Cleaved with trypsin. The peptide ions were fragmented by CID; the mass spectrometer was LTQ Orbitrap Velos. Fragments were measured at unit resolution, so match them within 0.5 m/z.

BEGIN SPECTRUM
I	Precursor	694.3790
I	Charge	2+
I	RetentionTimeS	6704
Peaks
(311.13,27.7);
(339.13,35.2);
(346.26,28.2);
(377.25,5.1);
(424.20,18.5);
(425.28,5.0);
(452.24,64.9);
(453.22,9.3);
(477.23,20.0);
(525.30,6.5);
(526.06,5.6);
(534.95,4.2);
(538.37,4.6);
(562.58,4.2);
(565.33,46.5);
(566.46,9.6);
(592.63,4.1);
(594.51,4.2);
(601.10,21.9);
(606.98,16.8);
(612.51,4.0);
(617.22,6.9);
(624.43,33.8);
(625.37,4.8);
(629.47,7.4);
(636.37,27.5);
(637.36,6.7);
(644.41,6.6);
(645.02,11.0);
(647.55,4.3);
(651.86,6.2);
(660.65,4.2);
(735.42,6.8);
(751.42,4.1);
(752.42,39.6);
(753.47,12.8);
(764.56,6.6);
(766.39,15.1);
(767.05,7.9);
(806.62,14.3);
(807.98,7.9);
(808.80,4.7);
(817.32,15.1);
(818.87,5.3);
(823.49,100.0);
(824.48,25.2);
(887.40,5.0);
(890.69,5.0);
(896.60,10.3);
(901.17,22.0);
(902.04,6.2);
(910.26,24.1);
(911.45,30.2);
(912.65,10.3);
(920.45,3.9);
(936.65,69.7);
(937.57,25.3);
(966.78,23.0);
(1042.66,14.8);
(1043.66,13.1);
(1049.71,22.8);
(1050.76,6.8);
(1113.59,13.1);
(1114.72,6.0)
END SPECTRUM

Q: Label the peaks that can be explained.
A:
346.26  y3 +AQK
477.23  y4 +M
624.43  y5 +F
752.42  y6 +Q
823.49  y7 +A
936.65  y8 +L
1049.71  y9 +I
525.30  y9++
339.13  b4
452.24  b5 +I
565.33  b6 +L
636.37  b7 +A
764.56  b8 +Q
911.45  b9 +F
1042.66  b10 +M
1113.59  b11 +A
735.42  y6-NH3
311.13  a4
424.20  a5
453.22  b5 isotope
566.46  b6 isotope
625.37  y5 isotope
637.36  b7 isotope
753.47  y6 isotope
824.48  y7 isotope
937.57  y8 isotope
1050.76  y9 isotope
1114.72  b11 isotope

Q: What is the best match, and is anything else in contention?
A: [Gln->pyro-Glu]-QAGVILAQFMAQK [0.90]